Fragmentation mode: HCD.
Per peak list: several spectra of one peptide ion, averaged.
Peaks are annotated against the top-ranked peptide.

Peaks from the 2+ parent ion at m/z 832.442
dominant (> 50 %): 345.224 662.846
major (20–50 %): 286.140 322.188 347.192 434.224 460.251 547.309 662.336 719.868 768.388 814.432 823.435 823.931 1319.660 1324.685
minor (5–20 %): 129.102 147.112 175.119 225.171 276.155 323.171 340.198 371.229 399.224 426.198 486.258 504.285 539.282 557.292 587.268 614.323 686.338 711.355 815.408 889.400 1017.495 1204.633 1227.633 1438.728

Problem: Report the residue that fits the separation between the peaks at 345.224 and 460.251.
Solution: The interval measures 115.027 and matches asparagine (N) with deamidation, residue mass 115.027.

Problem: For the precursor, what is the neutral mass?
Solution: 1662.869 Da = 2 × (m/z − 1.00728).

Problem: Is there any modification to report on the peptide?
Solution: Yes, it carries deamidation on N12.

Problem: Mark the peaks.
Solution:
mz,ion
662.85,y(12)++
345.22,y(3)
1324.69,y(12)
768.39,y(14)++
823.93,p-NH3++
460.25,y(4)
823.44,p-H2O++
719.87,y(13)++
286.14,int(N[+0.9840]GL)
322.19,b(3)-H2O
1319.66,b(12)
340.20,b(3)
175.12,y(1)
1227.63,y(11)
1204.63,b(11)
1438.73,y(13)
711.36,y(13)-NH3++
889.40,y(8)
1017.50,y(9)
323.17,b(3)-NH3
614.32,y(11)++

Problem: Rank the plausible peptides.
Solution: KPNPPIKNEADN[+0.9840]GLR - near certain, 99%

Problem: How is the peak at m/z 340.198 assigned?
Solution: m/z 340.198 corresponds to b(3), i.e. the first 3 residues (KPN), charge 1+.